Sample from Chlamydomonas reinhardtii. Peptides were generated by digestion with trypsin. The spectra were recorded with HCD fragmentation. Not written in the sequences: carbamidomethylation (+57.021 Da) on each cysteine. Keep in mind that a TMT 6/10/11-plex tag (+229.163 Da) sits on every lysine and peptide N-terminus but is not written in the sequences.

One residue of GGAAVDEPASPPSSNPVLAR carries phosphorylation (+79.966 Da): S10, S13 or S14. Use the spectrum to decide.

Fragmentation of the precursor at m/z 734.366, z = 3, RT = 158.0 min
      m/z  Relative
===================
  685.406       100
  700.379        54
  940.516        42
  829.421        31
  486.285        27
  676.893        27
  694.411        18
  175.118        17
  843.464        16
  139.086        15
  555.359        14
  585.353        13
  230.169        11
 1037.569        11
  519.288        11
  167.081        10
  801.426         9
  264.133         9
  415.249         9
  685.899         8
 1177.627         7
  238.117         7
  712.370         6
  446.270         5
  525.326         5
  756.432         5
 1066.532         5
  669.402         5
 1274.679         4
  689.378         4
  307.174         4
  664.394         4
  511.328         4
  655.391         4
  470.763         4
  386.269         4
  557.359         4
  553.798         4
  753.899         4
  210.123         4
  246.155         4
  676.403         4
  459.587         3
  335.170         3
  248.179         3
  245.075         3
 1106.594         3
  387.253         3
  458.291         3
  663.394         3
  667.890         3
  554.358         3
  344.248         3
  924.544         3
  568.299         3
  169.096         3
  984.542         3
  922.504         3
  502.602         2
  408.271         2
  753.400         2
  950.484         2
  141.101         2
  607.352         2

Modified at S10: GGAAVDEPAS[+79.9663]PPSSNPVLAR. The observation of y8 at 843.464, y9 at 940.516 and y10 at 1037.569 is consistent with S10 and inconsistent with S13. When tested against y8 at 843.464, y9 at 940.516 and y10 at 1037.569, the placement at S10 holds and the placement at S14 does not.

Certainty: 99%
Ion assignments: y1 (175.12), y2 (246.16), y5 (555.36), y6 (669.40), y7 (756.43), y8 (843.46), y9 (940.52), y9++ (470.76), y10 (1037.57), y10++ (519.29), b3 (415.25), b4 (486.29), b5 (585.35), b6 (700.38), b7 (829.42), y9-H2O (922.50), y11-H3PO4 (1106.59), y11-H3PO4++ (553.80), y12-H3PO4 (1177.63), y13-H3PO4 (1274.68), b10-H3PO4 (1066.53), a3 (387.25), a4 (458.29), a5 (557.36), a7 (801.43), int(PA-CO) (141.10), int(PA) (169.10), int(DE) (245.08), cleaved tag (230.17)